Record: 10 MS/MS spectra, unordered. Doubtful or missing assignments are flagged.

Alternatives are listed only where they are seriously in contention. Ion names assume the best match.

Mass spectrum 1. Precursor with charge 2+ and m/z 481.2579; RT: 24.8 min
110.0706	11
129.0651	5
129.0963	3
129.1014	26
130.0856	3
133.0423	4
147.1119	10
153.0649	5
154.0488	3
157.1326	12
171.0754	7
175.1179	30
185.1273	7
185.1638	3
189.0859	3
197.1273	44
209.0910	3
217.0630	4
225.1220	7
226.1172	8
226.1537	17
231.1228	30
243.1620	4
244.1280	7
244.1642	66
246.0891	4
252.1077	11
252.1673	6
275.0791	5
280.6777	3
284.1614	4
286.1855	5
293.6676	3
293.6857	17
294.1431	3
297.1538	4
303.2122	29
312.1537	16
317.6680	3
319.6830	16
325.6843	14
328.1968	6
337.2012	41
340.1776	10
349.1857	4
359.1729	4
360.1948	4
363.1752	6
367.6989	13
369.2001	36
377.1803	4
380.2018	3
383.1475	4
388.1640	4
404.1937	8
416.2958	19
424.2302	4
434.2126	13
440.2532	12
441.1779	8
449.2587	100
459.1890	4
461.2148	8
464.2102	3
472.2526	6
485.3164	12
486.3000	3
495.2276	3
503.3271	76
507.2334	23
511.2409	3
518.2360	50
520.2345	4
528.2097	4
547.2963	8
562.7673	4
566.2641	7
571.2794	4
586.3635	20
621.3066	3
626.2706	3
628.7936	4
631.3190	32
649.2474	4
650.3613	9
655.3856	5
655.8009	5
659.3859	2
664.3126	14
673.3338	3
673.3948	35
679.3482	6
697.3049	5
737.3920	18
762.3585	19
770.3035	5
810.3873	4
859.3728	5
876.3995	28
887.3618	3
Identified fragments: 175.12 y1, 303.21 y2, 416.30 y3, 503.33 y4, 252.17 y4^2, 650.36 y5, 325.68 y5^2, 737.39 y6, 369.20 y6^2, 225.12 b2, 312.15 b3, 459.19 b4, 286.19 y2-NH3, 485.32 y4-H2O, 486.30 y4-NH3, 243.16 y4-H2O^2, 586.36 y5-CH4SO, 293.69 y5-CH4SO^2, 673.39 y6-CH4SO, 337.20 y6-CH4SO^2, 360.19 y6-H2O^2, 294.14 b3-H2O, 441.18 b4-H2O, 528.21 b5-H2O, 197.13 a2, 284.16 a3, 449.26 p-CH4SO^2, 472.25 p-H2O^2
Proposed sequence: [Glu->pyro-Glu]-EISM[Oxidation]SIKR
Match probability: 75%

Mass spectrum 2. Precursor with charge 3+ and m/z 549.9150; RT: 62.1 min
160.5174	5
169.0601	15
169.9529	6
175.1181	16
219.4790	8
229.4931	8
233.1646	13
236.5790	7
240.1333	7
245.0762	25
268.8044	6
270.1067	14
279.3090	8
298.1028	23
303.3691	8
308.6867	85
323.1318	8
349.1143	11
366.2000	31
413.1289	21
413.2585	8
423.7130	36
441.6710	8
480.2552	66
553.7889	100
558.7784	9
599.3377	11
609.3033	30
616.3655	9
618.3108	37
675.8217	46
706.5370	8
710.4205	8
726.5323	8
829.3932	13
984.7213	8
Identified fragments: 175.12 y1, 616.37 y4, 308.69 y4^2, 366.20 y5^2, 423.71 y6^2, 480.26 y7^2, 553.79 y8^2, 618.31 y9^2, 675.82 y10^2, 169.06 b2, 298.10 b3, 413.13 b4, 413.26 y3-NH3, 599.34 y4-NH3, 829.39 y6-NH3, 609.30 y9-H2O^2, 270.11 a3, 245.08 ED internal
Proposed sequence: [Glu->pyro-Glu]-EGEDEFLDDWRVR
Match probability: 75%

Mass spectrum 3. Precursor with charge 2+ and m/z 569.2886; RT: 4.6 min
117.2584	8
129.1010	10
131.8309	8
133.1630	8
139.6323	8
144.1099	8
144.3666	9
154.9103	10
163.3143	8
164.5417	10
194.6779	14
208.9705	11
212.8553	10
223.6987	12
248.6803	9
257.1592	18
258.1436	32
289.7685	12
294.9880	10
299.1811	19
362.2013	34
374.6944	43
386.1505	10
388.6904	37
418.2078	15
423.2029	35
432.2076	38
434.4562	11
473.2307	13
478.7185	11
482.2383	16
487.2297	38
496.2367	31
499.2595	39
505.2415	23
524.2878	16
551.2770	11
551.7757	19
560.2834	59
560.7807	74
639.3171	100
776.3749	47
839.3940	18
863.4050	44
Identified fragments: 362.20 y3, 499.26 y4, 839.39 y7, 299.18 b3, 524.29 b5, 639.32 b6, 776.37 b7, 388.69 b7^2, 863.41 b8, 432.21 b8^2, 496.24 b9^2, 129.10 y1-H2O, 257.16 y2-H2O, 258.14 y2-NH3, 482.24 y4-NH3, 423.20 b8-H2O^2, 487.23 b9-H2O^2, 560.28 p-H2O^2, 560.78 p-NH3^2
Proposed sequence: AARPQDHSQK
Match probability: 99%

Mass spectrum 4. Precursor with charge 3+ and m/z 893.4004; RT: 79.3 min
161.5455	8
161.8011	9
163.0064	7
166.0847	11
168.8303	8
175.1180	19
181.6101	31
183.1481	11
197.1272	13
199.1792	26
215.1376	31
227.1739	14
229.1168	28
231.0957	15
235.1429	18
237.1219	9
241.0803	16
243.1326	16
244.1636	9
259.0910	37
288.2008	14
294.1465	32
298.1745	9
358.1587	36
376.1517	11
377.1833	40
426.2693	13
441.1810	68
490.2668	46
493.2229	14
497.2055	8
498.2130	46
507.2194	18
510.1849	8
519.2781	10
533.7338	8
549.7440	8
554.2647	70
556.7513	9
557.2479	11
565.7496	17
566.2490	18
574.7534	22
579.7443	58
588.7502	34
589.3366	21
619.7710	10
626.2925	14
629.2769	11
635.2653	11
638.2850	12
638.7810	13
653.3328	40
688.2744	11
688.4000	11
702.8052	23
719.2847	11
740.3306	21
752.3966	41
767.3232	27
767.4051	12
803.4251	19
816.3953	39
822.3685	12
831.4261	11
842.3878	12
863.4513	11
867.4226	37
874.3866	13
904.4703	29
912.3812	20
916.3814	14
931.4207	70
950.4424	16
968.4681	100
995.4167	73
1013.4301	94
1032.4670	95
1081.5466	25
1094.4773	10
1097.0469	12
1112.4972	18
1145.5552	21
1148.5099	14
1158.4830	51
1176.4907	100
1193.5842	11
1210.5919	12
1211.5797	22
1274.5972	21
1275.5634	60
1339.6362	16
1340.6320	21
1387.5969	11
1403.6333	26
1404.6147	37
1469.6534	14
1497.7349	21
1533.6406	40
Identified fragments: 441.18 y3, 554.26 y4, 653.33 y5, 816.40 y6, 931.42 y7, 1032.47 y8, 1145.56 y9, 1274.60 y10, 1403.63 y11, 376.15 b3, 626.29 b5, 740.33 b6, 912.38 b8, 1013.43 b9, 507.22 b9^2, 1176.49 b10, 588.75 b10^2, 1275.56 b11, 638.29 b11^2, 1404.61 b12, 702.81 b12^2, 1533.64 b13, 767.32 b13^2, 874.39 b15^2, 995.42 b9-H2O, 498.21 b9-H2O^2, 1112.50 b10-CH4SO, 1158.48 b10-H2O, 579.74 b10-H2O^2, 629.28 b11-H2O^2, 1469.65 b13-CH4SO, 197.13 IT-H2O internal, 215.14 IT internal, 229.12 VE internal, 231.10 EE-CO internal, 241.08 EE-H2O internal, 243.13 EL internal, 259.09 EE internal, 358.16 VEE internal, 493.22 TYVE internal, 638.78 b11^2 13C
Proposed sequence: VM[Oxidation]ELHNDGTYVEEITDYVLMM[Dioxidation]K
Match probability: 55%
Other candidates: VM[Oxidation]ELHNDGTYVEEITDYVLM[Dioxidation]MK (prob. 35%)

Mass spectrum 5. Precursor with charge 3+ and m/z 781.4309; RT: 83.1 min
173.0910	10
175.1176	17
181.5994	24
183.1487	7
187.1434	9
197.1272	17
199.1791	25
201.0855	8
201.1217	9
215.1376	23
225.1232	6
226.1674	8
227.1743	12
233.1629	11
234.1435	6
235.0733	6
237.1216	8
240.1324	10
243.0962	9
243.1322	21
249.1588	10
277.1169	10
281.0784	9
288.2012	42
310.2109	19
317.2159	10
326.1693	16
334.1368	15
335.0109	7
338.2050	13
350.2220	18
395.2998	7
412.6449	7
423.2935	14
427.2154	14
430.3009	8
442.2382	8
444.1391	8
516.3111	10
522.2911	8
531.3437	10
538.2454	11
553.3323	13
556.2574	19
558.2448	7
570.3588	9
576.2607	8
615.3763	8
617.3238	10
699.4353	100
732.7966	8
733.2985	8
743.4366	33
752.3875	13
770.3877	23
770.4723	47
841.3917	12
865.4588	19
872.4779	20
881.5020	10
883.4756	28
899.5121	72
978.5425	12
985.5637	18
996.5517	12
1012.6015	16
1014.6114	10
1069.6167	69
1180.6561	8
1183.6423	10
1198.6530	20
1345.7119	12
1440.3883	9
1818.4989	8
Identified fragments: 317.22 y3, 430.30 y4, 531.34 y5, 699.44 y7, 350.22 y7^2, 770.47 y8, 899.51 y9, 1012.60 y10, 1069.62 y11, 1198.65 y12, 1345.71 y13, 215.14 b2, 770.39 b7, 883.48 b8, 996.55 b9, 881.50 y9-H2O, 1180.66 y12-H2O, 197.13 b2-H2O, 326.17 b3-H2O, 427.22 b4-H2O, 556.26 b5-H2O, 752.39 b7-H2O, 865.46 b8-H2O, 978.54 b9-H2O, 187.14 a2, 173.09 AT internal, 199.18 II-CO internal, 201.09 EA internal, 225.12 IE-H2O internal, 227.17 II internal, 240.13 APA internal, 243.13 IE internal, 277.12 FE internal, 310.21 PVI internal, 334.14 FEG internal, 423.29 PVII internal, 553.33 PATLGL internal, 570.36 PVIIF internal
Proposed sequence: LTETEPVIIFEGIEAPATLGLK at M+1
Match probability: 99%

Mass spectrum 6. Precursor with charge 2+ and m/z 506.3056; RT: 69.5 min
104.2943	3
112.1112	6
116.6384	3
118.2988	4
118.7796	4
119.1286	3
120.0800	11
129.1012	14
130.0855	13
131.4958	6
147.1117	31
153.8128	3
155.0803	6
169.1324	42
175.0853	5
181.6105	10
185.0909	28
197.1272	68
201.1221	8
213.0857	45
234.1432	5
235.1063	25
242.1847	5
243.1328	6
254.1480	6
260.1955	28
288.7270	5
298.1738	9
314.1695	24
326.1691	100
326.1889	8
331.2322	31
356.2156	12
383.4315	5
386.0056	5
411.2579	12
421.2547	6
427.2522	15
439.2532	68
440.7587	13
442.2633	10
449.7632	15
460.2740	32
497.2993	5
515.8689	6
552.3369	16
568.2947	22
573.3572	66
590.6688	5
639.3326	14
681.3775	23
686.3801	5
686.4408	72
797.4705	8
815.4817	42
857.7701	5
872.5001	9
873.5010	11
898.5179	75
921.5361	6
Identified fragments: 147.11 y1, 260.20 y2, 331.23 y3, 460.27 y4, 573.36 y5, 686.44 y6, 815.48 y7, 872.50 y8, 197.13 b2, 326.17 b3, 439.25 b4, 552.34 b5, 681.38 b6, 129.10 y1-H2O, 130.09 y1-NH3, 242.18 y2-H2O, 442.26 y4-H2O, 797.47 y7-H2O, 112.11 a1, 169.13 a2, 298.17 a3, 411.26 a4, 497.30 p-H2O^2, 243.13 EL internal, 314.17 LEA internal, 356.22 ELL internal, 427.25 LLEA internal
Proposed sequence: [Delta:H(2)C(2)]-LGELLEALK
Match probability: 85%

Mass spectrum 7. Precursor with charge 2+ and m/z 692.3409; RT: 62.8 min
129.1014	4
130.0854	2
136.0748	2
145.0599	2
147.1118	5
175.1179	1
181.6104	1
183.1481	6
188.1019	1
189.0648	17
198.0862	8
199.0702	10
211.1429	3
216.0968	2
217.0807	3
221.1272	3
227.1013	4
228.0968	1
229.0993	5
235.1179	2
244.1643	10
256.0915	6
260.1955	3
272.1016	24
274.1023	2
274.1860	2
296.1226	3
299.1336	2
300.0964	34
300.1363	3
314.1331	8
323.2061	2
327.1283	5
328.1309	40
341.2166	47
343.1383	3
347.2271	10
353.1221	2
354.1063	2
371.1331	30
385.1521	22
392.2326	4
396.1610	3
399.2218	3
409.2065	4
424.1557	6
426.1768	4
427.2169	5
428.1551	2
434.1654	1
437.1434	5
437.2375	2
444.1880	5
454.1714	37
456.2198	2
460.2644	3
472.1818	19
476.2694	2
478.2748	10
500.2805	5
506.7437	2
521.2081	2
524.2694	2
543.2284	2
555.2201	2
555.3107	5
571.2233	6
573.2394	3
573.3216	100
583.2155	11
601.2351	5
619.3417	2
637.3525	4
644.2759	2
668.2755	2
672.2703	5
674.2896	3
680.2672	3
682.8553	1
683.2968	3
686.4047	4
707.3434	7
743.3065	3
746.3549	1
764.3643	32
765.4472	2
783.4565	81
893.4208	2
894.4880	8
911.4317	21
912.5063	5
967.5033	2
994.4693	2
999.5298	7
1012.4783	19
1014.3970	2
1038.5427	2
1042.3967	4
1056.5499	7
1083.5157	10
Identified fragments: 147.11 y1, 260.20 y2, 347.23 y3, 476.27 y4, 573.32 y5, 686.40 y6, 783.46 y7, 392.23 y7^2, 912.51 y8, 999.53 y9, 1056.55 y10, 328.13 b3, 385.15 b4, 472.18 b5, 129.10 y1-H2O, 130.09 y1-NH3, 555.31 y5-H2O, 765.45 y7-H2O, 894.49 y8-H2O, 1038.54 y10-H2O, 454.17 b5-H2O, 583.22 b6-H2O, 680.27 b7-H2O, 229.10 a2, 300.14 a3, 444.19 a5, 145.06 GS internal, 183.15 PI-CO internal, 198.09 AGS-H2O internal, 199.07 SE-H2O internal, 211.14 PI internal, 216.10 AGS internal, 217.08 SE internal, 227.10 EP internal, 256.09 GSE-H2O internal, 274.10 GSE internal, 296.12 SEP-H2O internal, 314.13 SEP internal, 427.22 SEPI internal, 437.24 EPIP internal, 524.27 PIPES internal, 637.35 PIPESL internal
Proposed sequence: C[Pyro-carbamidomethyl]LAGSEPIPESLK
Match probability: 70%

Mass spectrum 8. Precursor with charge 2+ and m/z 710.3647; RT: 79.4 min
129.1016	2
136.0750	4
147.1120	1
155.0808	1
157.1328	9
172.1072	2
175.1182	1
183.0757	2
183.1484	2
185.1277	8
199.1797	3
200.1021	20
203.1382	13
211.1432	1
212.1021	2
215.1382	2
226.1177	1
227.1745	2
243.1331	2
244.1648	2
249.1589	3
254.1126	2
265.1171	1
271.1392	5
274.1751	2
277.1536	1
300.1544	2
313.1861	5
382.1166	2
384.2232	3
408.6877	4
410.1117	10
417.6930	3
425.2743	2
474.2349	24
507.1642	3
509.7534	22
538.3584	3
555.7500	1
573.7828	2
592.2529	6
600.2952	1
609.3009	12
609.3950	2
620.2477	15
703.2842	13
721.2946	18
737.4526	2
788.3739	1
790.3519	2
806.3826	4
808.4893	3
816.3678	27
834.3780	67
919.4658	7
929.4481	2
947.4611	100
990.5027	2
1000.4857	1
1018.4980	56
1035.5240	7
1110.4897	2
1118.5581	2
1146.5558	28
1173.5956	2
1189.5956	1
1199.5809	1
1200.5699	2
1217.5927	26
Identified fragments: 203.14 y2, 274.18 y3, 410.11 b3, 507.16 b4, 620.25 b5, 721.29 b6, 834.38 b7, 417.69 b7^2, 947.46 b8, 474.23 b8^2, 1018.50 b9, 509.75 b9^2, 1146.56 b10, 573.78 b10^2, 1217.59 b11, 609.30 b11^2, 185.13 y2-H2O, 384.22 y4-H2O, 703.28 b6-H2O, 816.37 b7-H2O, 408.69 b7-H2O^2, 929.45 b8-H2O, 1000.49 b9-H2O, 1199.58 b11-H2O, 1200.57 b11-NH3, 600.30 b11-H2O^2, 382.12 a3, 592.25 a5, 806.38 a7, 919.47 a8, 990.50 a9, 1118.56 a10, 1189.60 a11, 172.11 AQ-CO internal, 183.15 PI-CO internal, 199.18 LL-CO internal, 200.10 AQ internal, 211.14 PI internal, 215.14 IT internal, 227.17 LL internal, 271.14 AQA internal, 313.19 LAQ internal, 425.27 PITL internal, 538.36 PITLL internal, 609.40 PITLLA internal
Proposed sequence: C[Pyro-carbamidomethyl]EHPITLLAQALA
Match probability: 70%

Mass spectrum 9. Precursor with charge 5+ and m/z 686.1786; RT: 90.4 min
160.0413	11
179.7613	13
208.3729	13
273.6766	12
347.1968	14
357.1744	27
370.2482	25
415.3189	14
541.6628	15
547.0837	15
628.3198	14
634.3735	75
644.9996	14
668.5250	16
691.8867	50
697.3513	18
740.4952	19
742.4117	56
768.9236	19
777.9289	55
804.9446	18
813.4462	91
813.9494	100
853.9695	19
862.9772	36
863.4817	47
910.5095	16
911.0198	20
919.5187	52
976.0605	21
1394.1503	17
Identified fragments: 370.25 y6^2, 634.37 y12^2, 691.89 y13^2, 742.41 y14^2, 777.93 y15^2, 813.45 y16^2, 862.98 y17^2, 919.52 y18^2, 976.06 y19^2, 357.17 b3, 768.92 y15-H2O^2, 853.97 y17-H2O^2, 910.51 y18-H2O^2, 813.95 y16^2 13C, 863.48 y17^2 13C
Proposed sequence: VQEVSASLTGVYELILVAATDGTLAADVRPLVR
Match probability: 55%
Other candidates: VQEVTASLSGVYELILVAATDGTLAADVRPLVR (prob. 35%)

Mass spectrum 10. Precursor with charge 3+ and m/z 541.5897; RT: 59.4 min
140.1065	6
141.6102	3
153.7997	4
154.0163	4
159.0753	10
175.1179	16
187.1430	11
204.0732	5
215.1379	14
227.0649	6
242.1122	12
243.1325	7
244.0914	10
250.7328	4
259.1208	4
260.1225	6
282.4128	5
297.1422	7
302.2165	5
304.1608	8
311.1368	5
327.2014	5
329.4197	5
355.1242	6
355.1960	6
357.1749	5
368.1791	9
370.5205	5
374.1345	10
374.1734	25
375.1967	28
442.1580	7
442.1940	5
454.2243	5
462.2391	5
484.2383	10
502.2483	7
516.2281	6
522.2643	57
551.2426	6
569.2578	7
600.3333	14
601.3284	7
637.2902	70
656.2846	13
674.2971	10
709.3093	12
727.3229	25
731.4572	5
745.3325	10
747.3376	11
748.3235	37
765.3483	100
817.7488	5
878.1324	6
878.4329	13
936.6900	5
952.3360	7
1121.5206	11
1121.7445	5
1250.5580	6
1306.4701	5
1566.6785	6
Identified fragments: 175.12 y1, 304.16 y2, 375.20 y3, 522.26 y4, 637.29 y5, 765.35 y6, 878.43 y7, 1121.52 y10, 1250.56 y11, 159.08 b2, 260.12 b3, 502.25 b5, 674.30 b7, 745.33 b8, 747.34 y6-H2O, 748.32 y6-NH3, 374.17 y6-H2O^2, 242.11 b3-H2O, 355.20 b4-H2O, 484.24 b5-H2O, 656.28 b7-H2O, 727.32 b8-H2O, 187.14 TL-CO internal, 215.14 TL internal, 243.13 LE internal, 244.09 QD internal, 357.17 IQD internal
Proposed sequence: SATLEGDAIQDFAER
Match probability: 99%

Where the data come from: The proteins had been digested by trypsin. Mass spectrometer: Orbitrap Fusion Lumos. Fragmentation method: HCD.